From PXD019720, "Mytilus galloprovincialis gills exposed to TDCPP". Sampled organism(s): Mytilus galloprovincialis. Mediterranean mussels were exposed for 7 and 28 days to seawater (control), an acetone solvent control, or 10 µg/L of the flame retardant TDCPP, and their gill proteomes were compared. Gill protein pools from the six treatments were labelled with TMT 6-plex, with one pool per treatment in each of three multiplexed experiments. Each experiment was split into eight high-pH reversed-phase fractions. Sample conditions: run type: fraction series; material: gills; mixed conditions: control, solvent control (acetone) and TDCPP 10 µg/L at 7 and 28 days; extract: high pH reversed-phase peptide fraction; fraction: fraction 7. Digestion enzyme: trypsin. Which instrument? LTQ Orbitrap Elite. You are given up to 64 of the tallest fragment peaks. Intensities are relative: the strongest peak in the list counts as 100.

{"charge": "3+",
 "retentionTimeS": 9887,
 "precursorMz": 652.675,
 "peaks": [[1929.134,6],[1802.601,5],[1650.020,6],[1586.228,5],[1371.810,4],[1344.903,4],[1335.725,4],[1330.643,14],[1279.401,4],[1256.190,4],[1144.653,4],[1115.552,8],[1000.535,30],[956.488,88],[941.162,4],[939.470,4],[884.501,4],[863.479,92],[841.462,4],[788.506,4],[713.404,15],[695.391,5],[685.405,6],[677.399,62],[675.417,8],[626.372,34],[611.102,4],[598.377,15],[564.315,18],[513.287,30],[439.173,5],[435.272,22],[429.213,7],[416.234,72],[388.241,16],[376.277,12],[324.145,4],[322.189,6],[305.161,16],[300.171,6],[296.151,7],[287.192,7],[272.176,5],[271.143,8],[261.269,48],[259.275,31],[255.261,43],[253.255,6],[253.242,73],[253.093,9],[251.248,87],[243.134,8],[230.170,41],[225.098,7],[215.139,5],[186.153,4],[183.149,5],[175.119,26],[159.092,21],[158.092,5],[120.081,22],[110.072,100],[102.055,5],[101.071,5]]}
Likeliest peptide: (+229.16)-GEPLSQDHWLELFR [confident, 99%]
PTMs: a TMT 6/10/11-plex tag on the N-terminus
Elemental formula: C87[13C]4H135N22[15N]O25
Calculated monoisotopic mass: 1955.0104 Da
Backbone bonds with an ion: 13 of 13
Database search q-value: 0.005
Protein match: Cytoplasmic dynein 2 heavy chain 1 (MGAL_10B034164, A0A8B6GUP3)
Position in protein: 642-655
Protein's organism: Mytilus galloprovincialis
Annotated peaks:
  175.119 y1
  322.189 y2
  435.272 y3
  564.315 y4
  677.399 y5
  863.479 y6
  1000.535 y7
  1330.643 y10
  287.192 b1
  416.234 b2
  513.287 b3
  626.372 b4
  713.404 b5
  841.462 b6
  956.488 b7
  158.092 y1-NH3
  305.161 y2-NH3
  695.391 b5-H2O
  939.470 b7-NH3
  388.241 a2
  598.377 a4
  685.405 a5
  215.139 int LE-CO
  225.098 int DH-CO
  243.134 int LE
  253.093 int DH
  272.176 int WL-CO
  296.151 int HW-CO
  300.171 int WL
  324.145 int HW
  429.213 int WLE
  439.173 int DHW
  101.071 Imm-Q
  102.055 Imm-E
  110.072 Imm-H
  120.081 Imm-F
  159.092 Imm-W
  230.170 intact tag